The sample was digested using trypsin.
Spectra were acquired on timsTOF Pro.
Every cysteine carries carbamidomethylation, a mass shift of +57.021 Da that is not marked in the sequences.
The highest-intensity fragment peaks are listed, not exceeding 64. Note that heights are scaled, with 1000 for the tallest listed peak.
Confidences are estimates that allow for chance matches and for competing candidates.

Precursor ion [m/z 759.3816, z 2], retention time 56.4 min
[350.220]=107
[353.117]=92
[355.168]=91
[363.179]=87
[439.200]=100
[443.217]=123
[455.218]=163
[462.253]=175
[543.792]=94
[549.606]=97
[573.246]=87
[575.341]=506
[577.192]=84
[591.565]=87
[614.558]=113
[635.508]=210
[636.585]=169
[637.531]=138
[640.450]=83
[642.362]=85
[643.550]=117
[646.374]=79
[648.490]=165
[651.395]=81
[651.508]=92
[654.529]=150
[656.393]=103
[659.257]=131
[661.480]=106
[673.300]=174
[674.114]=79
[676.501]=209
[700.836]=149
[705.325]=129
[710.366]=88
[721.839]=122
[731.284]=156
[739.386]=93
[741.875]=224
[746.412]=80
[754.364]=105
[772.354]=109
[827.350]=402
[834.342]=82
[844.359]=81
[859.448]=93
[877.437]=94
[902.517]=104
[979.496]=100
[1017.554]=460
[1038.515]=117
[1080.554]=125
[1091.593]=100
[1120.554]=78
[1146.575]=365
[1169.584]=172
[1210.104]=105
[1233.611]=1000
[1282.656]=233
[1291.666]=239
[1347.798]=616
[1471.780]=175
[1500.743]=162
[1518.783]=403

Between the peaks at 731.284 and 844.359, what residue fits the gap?
Subtraction gives 113.075, which matches the residue mass of leucine or isoleucine (L/I) (113.084).

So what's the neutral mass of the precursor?
The value is 1516.749 Da, the product of (m/z − 1.00728) and 2.

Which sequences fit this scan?
GNISEDDLVLVSEK
Confidence: firm

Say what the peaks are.
462.253: y4, 575.341: y5 +L, 902.517: y8 +DLV, 1017.554: y9 +D, 1146.575: y10 +E, 1233.611: y11 +S, 731.284: b7, 844.359: b8 +L, 656.393: y6-H2O, 355.168: b4-NH3, 827.350: b8-NH3, 1038.515: b10-H2O

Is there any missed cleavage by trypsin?
It has none.

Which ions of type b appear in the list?
b7 and b8.

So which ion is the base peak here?
At m/z 1233.611 the ion is y11, which denotes the last 11 residues (SEDDLVLVSEK), charge 1+.